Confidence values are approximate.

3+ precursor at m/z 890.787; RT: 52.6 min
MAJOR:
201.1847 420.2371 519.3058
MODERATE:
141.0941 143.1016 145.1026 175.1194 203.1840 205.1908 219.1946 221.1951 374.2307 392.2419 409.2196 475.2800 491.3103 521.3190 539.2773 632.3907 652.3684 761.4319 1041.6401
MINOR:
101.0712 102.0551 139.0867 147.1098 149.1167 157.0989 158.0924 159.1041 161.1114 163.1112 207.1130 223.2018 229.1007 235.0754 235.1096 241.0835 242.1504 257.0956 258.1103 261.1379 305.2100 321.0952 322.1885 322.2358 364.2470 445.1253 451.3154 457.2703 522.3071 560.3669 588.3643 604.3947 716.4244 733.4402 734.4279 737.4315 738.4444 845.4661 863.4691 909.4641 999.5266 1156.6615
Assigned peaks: 175.1194 = y1 | 322.1885 = y2 | 409.2196 = y3 | 522.3071 = y4 | 1041.6401 = y6 | 521.3190 = y6^2 | 1156.6615 = y7 | 392.2419 = b1 | 539.2773 = b2 | 652.3684 = b3 | 909.4641 = b5 | 158.0924 = y1-17 | 475.2800 = b2-64 | 588.3643 = b3-64 | 716.4244 = b4-64 | 845.4661 = b5-64 | 364.2470 = a1 | 101.0712 = imm(Q) | 102.0551 = imm(E) | 305.2100 = cleaved tag
Hits:
#1 [+304.2054]-SM[+15.9949]IQEVDEDFDSK[+304.2054]LSFR: 0.99
Modified residues: an iTRAQ 8-plex tag on the N-terminus, oxidation on M2 and an iTRAQ 8-plex tag on K13
Chemical formula: C102[13C]14H184N28[15N]2O39S
Calculated mass: 2669.3468 Da
Matched intensity: 27%
Backbone bonds with an ion: 10 of 16
From protein: EF-hand domain-containing protein D2 (Efhd2, Q4FZY0)
Residues: 134-150
Neutral mass: 2669.339 Da

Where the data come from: Organism of origin: Rattus rattus. Recorded for this sample: material: INS-1E insulinoma cells; strain: INS-1E. Digestion was done with trypsin. Measured on LTQ Orbitrap Velos (HCD).